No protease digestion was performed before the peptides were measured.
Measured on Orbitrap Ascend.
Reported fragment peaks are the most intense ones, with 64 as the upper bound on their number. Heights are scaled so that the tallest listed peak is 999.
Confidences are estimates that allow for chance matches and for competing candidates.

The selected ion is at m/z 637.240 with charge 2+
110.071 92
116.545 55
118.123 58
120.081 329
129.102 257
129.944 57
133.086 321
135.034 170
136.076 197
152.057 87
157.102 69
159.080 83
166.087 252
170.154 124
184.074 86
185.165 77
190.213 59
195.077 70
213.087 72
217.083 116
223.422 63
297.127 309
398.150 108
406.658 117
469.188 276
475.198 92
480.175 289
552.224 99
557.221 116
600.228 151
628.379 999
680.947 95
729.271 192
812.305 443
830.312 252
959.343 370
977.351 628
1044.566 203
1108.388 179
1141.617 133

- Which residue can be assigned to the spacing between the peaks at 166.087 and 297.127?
  The gap comes to 131.040. The residue that fits is methionine (M), residue mass 131.040.

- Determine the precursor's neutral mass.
  Mass (neutral) 1272.465 Da, computed as (m/z − 1.00728) × 2.

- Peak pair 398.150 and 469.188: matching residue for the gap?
  That is a gap of 71.038, so it matches alanine (A) (residue mass 71.037).

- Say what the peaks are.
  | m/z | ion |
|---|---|
| 977.351 | b8 |
| 812.305 | b7-H2O |
| 959.343 | b8-H2O |
| 120.081 | imm(F) |
| 297.127 | y2 |
| 480.175 | b8-H2O²⁺ |
| 469.188 | b4 |
| 830.312 | b7 |
| 166.087 | y1 |
| 729.271 | b6 |
| 1108.388 | b9 |
| 600.228 | b5 |
| 406.658 | b7-H2O²⁺ |
| 398.150 | b3 |
| 110.071 | imm(H) |

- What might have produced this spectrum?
    MEHAMETM(+15.99)MF (prob. 0.99)

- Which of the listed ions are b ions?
  b3, b4, b5, b6, b7, b8 and b9.

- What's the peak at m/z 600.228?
  It is b5 at m/z 600.228: the first 5 residues (MEHAM), charge 1+.

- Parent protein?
  Protein S100-A10 (S100A10, P60903), residues 5 to 14.